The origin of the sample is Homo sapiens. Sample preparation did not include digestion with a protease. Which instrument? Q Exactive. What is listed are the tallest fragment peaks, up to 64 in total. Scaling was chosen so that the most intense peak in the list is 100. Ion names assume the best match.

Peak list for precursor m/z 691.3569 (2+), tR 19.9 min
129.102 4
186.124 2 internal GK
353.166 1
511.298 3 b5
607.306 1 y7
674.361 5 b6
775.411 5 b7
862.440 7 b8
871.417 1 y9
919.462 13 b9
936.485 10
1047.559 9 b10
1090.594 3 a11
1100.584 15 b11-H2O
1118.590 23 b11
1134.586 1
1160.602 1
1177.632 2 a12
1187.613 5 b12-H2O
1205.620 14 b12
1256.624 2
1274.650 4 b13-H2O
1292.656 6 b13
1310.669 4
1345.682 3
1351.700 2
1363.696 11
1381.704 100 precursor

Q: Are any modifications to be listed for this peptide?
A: None to report.

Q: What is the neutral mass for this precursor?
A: First m/z − 1.00728, then × 2: 1380.699 Da.

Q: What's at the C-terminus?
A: Alanine, i.e. A.

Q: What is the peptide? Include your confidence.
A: {"SPRAVYTSGKASSA": "very high"}

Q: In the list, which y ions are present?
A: y7 and y9.